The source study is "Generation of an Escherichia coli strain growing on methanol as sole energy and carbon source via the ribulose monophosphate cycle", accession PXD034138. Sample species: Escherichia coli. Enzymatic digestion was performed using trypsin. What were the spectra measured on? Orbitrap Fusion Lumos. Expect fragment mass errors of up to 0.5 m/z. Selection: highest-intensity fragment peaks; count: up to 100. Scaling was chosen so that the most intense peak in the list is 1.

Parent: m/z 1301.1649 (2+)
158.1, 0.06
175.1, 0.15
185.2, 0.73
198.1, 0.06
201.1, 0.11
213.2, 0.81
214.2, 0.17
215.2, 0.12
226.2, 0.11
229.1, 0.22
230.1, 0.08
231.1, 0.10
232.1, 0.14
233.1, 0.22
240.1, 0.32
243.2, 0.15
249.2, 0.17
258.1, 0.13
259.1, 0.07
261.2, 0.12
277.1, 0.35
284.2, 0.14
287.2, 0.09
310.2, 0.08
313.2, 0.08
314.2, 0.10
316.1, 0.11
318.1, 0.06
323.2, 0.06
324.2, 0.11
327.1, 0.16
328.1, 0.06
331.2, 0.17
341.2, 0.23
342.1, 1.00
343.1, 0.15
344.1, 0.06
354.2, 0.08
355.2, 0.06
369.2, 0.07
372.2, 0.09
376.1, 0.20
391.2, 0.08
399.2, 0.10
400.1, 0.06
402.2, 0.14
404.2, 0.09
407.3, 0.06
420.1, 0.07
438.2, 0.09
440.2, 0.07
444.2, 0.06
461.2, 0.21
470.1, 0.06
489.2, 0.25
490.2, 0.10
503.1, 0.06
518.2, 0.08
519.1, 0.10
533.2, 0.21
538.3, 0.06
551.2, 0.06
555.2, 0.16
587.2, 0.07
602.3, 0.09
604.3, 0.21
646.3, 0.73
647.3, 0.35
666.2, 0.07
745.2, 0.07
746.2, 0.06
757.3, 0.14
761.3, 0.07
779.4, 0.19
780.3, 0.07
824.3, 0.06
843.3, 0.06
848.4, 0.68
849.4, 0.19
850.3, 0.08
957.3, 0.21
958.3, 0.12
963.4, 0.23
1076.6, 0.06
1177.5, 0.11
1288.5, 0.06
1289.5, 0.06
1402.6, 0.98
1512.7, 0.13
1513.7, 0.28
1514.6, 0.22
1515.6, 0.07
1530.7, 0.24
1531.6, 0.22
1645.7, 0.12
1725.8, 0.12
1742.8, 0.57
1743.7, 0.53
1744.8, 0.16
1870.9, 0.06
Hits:
* IVEFIEKPDQPQTLDSDIMAVGR (0.99)
Formula: C114H185N29O38S; Error: -0.1 ppm; Bond coverage: 20 of 22; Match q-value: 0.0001; Protein: UTP--glucose-1-phosphate uridylyltransferase (galF, P0AAB7); Location: 192-214; Taxon: Escherichia coli; Residues the ladder does not order: I1-V2, P11-Q12
Assignments: y1-NH3 = 158.1; y1 = 175.1; a2 = 185.2; b2 = 213.2; y2 = 232.1; y3-H2O = 313.2; a3 or y3-NH3 = 314.2; b3-H2O = 324.2; y3 = 331.2; b3 = 342.1; y4 = 402.2; a4 = 461.2; b4 = 489.2; b4 iso1 = 490.2; y5 = 533.2; b5 = 602.3; y6 = 646.3; y6 iso1 = 647.3; y7 = 761.3; y8 = 848.4; y8 iso1 = 849.4; y9 = 963.4; y10 = 1076.6; y11 = 1177.5; y12-NH3 = 1288.5; y12-NH3 iso1 = 1289.5; y13 = 1402.6; y14-H2O = 1512.7; y14-NH3 = 1513.7; y14-NH3 iso1 = 1514.6; y14 = 1530.7; y14 iso1 = 1531.6; y15 = 1645.7; y16-NH3 = 1725.8; y16 = 1742.8; y16 iso1 = 1743.7; y17 = 1870.9